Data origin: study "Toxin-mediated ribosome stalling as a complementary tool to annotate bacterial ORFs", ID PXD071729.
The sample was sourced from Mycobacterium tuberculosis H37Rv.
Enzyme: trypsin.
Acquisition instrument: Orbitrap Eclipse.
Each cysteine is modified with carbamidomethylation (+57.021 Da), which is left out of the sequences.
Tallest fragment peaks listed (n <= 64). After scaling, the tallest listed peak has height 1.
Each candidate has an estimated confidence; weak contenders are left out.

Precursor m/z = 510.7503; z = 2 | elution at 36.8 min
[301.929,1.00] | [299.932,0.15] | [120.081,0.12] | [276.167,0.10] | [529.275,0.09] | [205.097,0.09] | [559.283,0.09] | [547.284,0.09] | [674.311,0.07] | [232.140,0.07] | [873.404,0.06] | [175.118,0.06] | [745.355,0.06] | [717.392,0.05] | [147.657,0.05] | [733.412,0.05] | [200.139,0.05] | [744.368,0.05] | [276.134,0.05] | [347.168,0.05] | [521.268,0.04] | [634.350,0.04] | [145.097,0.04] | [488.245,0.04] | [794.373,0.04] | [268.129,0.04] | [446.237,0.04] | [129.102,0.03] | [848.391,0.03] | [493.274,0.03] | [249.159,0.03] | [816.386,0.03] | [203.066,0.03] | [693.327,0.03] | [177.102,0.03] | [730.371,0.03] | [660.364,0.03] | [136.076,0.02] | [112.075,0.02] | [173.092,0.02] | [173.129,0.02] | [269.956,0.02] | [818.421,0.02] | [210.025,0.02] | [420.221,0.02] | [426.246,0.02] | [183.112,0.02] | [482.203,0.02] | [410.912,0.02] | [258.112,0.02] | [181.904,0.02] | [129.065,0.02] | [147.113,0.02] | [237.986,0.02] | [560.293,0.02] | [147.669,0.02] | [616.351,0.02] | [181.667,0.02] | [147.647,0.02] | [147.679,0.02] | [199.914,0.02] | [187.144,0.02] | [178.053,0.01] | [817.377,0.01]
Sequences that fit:
- SDTGLTVN(deam)GR | fairly confident
PTMs: deamidation on N8
Formula: C40H69N13O18
Mass error: -2.3 ppm
Matched intensity: 14%
Backbone bonds with an ion: 8 of 9
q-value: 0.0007
Protein's organism: Mycobacterium tuberculosis
Precursor neutral mass: 1019.486 Da
Ion assignments: y_1 at 175.118, y_2 at 232.140, y_3 at 347.168, y_4 at 446.237, y_5 at 547.284, y_6 at 660.364, y_7 at 717.392, b_2 at 203.066, y_5-H2O at 529.275